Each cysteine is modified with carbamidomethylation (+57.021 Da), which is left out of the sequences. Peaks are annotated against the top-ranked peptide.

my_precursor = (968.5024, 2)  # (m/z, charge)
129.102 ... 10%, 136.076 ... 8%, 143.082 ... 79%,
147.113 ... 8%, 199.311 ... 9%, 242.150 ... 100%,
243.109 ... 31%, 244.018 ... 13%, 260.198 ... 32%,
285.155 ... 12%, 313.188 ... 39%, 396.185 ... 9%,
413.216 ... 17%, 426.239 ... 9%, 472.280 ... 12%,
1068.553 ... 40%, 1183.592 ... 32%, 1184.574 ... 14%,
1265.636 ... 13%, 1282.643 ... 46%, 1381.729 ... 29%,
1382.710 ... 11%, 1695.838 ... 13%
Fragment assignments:
129.102 → y1-H2O
136.076 → imm Y
143.082 → b1
147.113 → y1
242.150 → b2
243.109 → internal-NQ
260.198 → y2
285.155 → internal-VAN
313.188 → b3
413.216 → internal-VANQ
472.280 → y4
1068.553 → y8
1183.592 → y9
1265.636 → y10-NH3
1282.643 → y10
1381.729 → y11
ID: [Carbamyl]-VVANQVVDNYYRPDLK (85%)
Mods: carbamylation on the N-terminus
Elemental formula: C86H134N24O27
Calculated mass: 1934.9850 Da
Precursor mass error: +2.7 ppm
Share of listed intensity explained: 87%
Bonds covered: 10 of 15
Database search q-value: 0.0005

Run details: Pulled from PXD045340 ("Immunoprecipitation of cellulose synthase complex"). Source organism: Arabidopsis thaliana. Conditions of this sample: material: seedlings; genotype: expressing LTi6b-GFP; treatment: control bait LTi6b-GFP; time: 10 days old; extract: GFP-Trap immunoprecipitation, on-bead trypsin digest. Digestion enzyme: trypsin. Instrument: Q Exactive; fragmentation: HCD.